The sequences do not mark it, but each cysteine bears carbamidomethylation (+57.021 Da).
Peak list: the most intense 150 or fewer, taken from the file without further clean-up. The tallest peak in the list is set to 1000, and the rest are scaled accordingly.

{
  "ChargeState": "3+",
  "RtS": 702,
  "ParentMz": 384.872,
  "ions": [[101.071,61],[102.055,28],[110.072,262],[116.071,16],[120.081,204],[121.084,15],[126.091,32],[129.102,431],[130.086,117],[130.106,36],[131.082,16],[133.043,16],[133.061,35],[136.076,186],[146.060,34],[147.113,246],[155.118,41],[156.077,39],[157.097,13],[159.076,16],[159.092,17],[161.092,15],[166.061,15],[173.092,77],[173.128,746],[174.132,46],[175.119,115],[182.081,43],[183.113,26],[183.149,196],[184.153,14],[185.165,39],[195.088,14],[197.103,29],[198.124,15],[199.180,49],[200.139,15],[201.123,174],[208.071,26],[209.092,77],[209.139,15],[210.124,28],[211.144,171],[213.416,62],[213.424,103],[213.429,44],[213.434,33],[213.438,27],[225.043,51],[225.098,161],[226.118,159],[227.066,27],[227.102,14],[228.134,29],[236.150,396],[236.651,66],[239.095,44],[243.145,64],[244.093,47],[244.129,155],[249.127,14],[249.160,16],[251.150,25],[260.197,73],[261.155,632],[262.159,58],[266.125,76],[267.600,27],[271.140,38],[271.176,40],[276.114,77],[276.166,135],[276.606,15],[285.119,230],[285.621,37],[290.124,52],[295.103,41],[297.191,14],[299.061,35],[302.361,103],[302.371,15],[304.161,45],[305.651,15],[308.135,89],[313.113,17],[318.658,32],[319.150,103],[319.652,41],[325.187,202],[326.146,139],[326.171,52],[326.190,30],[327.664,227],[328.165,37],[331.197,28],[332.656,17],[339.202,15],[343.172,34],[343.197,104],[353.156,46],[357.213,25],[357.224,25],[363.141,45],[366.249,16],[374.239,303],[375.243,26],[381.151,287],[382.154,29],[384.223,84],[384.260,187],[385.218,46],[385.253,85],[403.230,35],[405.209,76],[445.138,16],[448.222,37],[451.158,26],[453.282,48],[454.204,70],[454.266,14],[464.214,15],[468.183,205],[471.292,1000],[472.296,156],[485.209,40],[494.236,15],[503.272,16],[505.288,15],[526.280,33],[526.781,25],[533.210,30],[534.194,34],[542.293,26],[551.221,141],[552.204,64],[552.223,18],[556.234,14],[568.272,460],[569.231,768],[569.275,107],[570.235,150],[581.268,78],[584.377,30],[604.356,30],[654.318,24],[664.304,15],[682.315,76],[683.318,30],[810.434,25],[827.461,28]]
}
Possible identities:
  TSHQDLPLNK, firm
Mods: none; Elemental formula: C49H81N15O17; Calculated monoisotopic mass: 1151.5935 Da; Matched intensity: 58%; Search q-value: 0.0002; Observed mass: 1151.594 Da; Stretches of unproven order: S2-H3
Assigned peaks: 147.113 (y1) | 261.155 (y2) | 131.082 (y2^2) | 374.239 (y3) | 471.292 (y4) | 236.150 (y4^2) | 584.377 (y5) | 827.461 (y7) | 526.280 (y9^2) | 326.146 (b3) | 454.204 (b4) | 569.231 (b5) | 285.119 (b5^2) | 682.315 (b6) | 129.102 (y1-H2O) | 130.086 (y1-NH3) | 243.145 (y2-H2O) | 244.129 (y2-NH3) | 357.213 (y3-NH3) | 453.282 (y4-H2O) | 454.266 (y4-NH3) | 810.434 (y7-NH3) | 308.135 (b3-H2O) | 551.221 (b5-H2O) | 552.204 (b5-NH3) | 276.114 (b5-H2O^2) | 276.606 (b5-NH3^2) | 664.304 (b6-H2O) | 332.656 (b6-H2O^2) | 161.092 (a2) | 654.318 (a6) | 183.149 (int LP-CO) | 197.103 (int SH-CO) | 200.139 (int LN-CO) | 211.144 (int LP) | 225.098 (int SH) | 228.134 (int LN) | 244.093 (int QD) | 266.125 (int HQ) | 325.187 (int PLN) | 326.171 (int DLP) | 353.156 (int SHQ) | 381.151 (int HQD) | 468.183 (int SHQD) | 494.236 (int HQDL) | 101.071 (immonium Q) | 110.072 (immonium H) | 130.106 (y1-H2O isotope) | 184.153 (int LP-CO isotope) | 236.651 (y4^2 isotope) | 262.159 (y2 isotope) | 285.621 (b5^2 isotope) | 326.190 (int PLN isotope) | 375.243 (y3 isotope) | 382.154 (int HQD isotope) | 472.296 (y4 isotope) | 526.781 (y9^2 isotope) | 552.223 (b5-H2O isotope) | 570.235 (b5 isotope) | 683.318 (b6 isotope)

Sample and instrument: The sample comes from Legionella pneumophila. The digestion used trypsin. Spectra from Q Exactive, fragmentation method HCD.